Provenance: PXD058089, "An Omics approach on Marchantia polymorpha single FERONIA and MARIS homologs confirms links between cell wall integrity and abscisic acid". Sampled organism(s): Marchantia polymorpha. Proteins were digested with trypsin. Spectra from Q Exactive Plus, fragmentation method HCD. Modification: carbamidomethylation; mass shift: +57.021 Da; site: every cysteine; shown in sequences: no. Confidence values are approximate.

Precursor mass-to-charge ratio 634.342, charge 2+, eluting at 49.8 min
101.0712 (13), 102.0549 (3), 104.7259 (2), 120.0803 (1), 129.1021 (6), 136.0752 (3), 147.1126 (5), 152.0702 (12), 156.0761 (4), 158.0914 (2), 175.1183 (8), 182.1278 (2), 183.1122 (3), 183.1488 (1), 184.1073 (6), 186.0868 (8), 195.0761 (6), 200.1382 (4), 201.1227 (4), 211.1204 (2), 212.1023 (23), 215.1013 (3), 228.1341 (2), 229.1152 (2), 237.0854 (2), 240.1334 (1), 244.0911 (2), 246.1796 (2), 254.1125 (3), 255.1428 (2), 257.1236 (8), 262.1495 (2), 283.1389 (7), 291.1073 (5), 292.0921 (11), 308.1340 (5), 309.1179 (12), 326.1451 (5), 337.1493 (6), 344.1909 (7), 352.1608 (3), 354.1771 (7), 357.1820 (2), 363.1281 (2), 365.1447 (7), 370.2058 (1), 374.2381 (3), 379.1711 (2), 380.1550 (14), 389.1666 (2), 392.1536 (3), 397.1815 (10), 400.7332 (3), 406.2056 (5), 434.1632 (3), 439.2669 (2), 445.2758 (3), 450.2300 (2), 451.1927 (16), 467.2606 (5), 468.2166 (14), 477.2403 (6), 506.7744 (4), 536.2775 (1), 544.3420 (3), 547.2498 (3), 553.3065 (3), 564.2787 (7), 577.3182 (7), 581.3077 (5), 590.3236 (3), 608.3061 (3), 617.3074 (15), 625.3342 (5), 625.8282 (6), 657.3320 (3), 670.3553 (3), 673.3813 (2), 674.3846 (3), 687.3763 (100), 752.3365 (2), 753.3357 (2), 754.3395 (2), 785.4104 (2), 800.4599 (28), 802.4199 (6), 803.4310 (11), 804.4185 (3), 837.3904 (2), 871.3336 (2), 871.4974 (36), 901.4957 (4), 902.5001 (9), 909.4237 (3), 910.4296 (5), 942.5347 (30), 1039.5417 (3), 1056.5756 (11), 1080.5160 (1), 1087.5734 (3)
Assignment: NPNAALPLAGSSR
Confidence: 99%
Elemental formula: C53H90N18O18
Cleavages seen: 11 of 12
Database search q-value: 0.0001
Neutral mass: 1266.669 Da
Fragment assignments: y7 687.3763 | y9 871.4974 | y10 942.5347 | y8 800.4599 | b2 212.1023 | b5-NH3 451.1927 | b4-NH3 380.1550 | b5 468.2166 | b3-NH3 309.1179 | y11 1056.5756 | b4 397.1815 | y1 175.1183 | int. NA 186.0868 | int. NAA 257.1236 | int. PNA 283.1389 | b6-NH3 564.2787 | int. PNAA 354.1771 | y12++ 577.3182 | y7++ 344.1909 | a2 184.1073 | precursor-NH3++ 625.8282 | y5 477.2403 | b2-NH3 195.0761 | b3 326.1451 | precursor-H2O++ 625.3342 | b3-H2O 308.1340 | b6 581.3077 | int. PNAAL 467.2606 | y4 406.2056 | a6 553.3065 | y6 590.3236 | y7-NH3 670.3553 | y11-NH3 1039.5417 | y8++ 400.7332 | y1-NH3 158.0914 | b4-H2O 379.1711 | y2 262.1495 | int. NAAL 370.2058